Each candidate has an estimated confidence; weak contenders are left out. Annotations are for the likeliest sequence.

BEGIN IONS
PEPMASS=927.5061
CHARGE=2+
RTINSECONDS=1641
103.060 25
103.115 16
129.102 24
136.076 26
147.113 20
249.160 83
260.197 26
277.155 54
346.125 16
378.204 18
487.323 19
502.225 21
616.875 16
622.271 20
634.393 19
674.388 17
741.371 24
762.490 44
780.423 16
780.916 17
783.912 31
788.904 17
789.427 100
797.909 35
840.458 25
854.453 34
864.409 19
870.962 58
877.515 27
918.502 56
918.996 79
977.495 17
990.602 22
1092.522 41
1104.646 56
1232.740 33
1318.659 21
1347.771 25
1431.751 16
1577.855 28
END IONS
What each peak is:
147.113: y1
260.197: y2
487.323: y4
634.393: y5
762.490: y6
877.515: y7
990.602: y8
1104.646: y9
1232.740: y10
616.875: y10^2
1347.771: y11
674.388: y11^2
1577.855: y13
789.427: y13^2
870.962: y14^2
277.155: b2
378.204: b3
622.271: b5
864.409: b7
977.495: b8
1092.522: b9
741.371: b12^2
797.909: b13^2
854.453: b14^2
129.102: y1-H2O
780.423: y13-H2O^2
780.916: y13-NH3^2
788.904: b13-H2O^2
249.160: a2
918.502: p-H2O^2
918.996: p-NH3^2
346.125: internal-TED
136.076: imm Y
Interpretation: IYTEDKNLDKFNLIK
Match confidence: confident
Monoisotopic mass: 1852.9935 Da; Explained intensity: 88%; Cleavages seen: 14 of 14; Species: Cellulophaga lytica; Precursor neutral mass: 1852.998 Da; Order taken from the database: none

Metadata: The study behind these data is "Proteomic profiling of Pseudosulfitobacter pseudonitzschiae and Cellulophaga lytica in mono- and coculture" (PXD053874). Organisms in this study: Cellulophaga lytica and Pseudosulfitobacter pseudonitzschiae. Experimental condition: material: cells from agar colonies; medium: RMAR agar (1.2% agar). Protease: trypsin. Instrument: Orbitrap Exploris 480; fragmentation: HCD.